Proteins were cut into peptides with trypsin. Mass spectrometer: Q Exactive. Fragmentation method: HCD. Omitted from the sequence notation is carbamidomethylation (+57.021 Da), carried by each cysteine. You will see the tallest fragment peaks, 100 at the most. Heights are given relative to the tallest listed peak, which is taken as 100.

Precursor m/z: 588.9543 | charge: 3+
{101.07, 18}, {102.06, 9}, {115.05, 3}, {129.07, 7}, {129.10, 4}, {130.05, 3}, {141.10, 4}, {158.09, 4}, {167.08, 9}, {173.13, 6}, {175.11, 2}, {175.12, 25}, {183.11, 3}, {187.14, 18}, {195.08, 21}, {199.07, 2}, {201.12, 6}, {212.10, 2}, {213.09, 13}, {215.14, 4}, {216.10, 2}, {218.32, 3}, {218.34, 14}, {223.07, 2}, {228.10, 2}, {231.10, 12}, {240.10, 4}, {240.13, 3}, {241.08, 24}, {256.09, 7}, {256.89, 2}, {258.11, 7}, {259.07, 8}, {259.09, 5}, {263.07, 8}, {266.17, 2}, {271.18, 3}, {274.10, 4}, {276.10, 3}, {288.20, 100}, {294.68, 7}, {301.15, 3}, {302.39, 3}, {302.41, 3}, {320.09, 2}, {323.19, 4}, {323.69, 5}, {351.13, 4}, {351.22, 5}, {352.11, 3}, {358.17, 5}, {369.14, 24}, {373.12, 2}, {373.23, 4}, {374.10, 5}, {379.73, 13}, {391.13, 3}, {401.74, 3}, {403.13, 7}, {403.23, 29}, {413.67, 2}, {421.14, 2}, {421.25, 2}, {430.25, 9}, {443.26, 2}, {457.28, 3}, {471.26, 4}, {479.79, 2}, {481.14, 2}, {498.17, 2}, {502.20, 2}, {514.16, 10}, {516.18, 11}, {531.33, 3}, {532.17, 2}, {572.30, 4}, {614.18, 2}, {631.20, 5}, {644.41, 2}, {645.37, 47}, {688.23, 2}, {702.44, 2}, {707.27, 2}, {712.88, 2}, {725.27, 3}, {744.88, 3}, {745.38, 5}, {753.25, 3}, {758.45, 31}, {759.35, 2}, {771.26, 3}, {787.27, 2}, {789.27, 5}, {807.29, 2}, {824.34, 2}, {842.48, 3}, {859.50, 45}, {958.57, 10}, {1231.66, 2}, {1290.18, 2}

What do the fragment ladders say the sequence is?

A precursor at m/z 588.9543 with charge 3+ means a neutral mass of 1763.841 Da.

y series, reading in from the C-terminus, initial value water plus a proton (19.018):
y1 175.12: +156.10 = R
y2 288.20: +113.08 = L/I
y3 403.23: +115.03 = D
y? 645.37: +242.14 = possibly E + L/I, or K + N (order not shown)
y? 758.45: +113.08 = L/I
y? 859.50: +101.05 = T
y? 958.57: +99.07 = V
y? 1231.66: +273.09 = a gap that this step does not resolve
Between the last y ion and the whole peptide (MH+): 533.19 = a gap that this step does not resolve

b ions, from the N-terminus, starting at a proton (1.007):
b2 259.09: +258.08 = maybe E + E
b? 807.29: +548.20 = a gap that this step does not resolve

Across the two ladders, b 259.09 to the complement of y 1231.66: 275.11 = possibly M(+15.99) + Q (order not shown)

From these steps alone: <gap 258.08><gap 275.11><gap 273.09>VTL<gap 242.14>DLR. Leu and Ile weigh the same, so both are written L.

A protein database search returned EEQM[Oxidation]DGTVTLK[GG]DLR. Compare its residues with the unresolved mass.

Gap 258.08 -> EE (258.085)
Gap 275.11 -> QM[Oxidation] (275.094)
Gap 273.09 -> DGT (273.096)
Gap 242.14 -> K[GG] (242.138)
Peptide mass: 1763.836 Da (calculated).

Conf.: 99%
Annotated peaks: [(101.07, "imm Q"), (102.06, "a1"), (158.09, "y1-NH3"), (173.13, "TV-CO internal"), (175.12, "y1"), (183.11, "TV-H2O internal"), (187.14, "TL-CO internal"), (201.12, "TV internal"), (215.14, "TL internal"), (231.10, "a2"), (240.10, "EQ-H2O internal"), (241.08, "b2-H2O"), (256.09, "DGT-H2O internal"), (258.11, "EQ internal"), (259.09, "b2"), (263.07, "M[Oxidation]D internal"), (271.18, "y2-NH3"), (274.10, "DGT internal"), (276.10, "QM[Oxidation] internal"), (288.20, "y2"), (320.09, "M[Oxidation]DG internal"), (323.19, "y4^2"), (358.17, "K[GG]D internal"), (369.14, "b3-H2O"), (379.73, "y5^2"), (391.13, "QM[Oxidation]D internal"), (403.23, "y3"), (421.14, "M[Oxidation]DGT internal"), (421.25, "y6-H2O^2"), (430.25, "y6^2"), (457.28, "TLK[GG] internal"), (471.26, "LK[GG]D internal"), (479.79, "y7^2"), (516.18, "b4-H2O"), (572.30, "TLK[GG]D internal"), (631.20, "b5-H2O"), (645.37, "y4"), (688.23, "b6-H2O"), (744.88, "y12-H2O^2"), (745.38, "y12-NH3^2"), (758.45, "y5"), (789.27, "b7-H2O"), (807.29, "b7"), (842.48, "y6-NH3"), (859.50, "y6"), (958.57, "y7"), (1231.66, "y10")]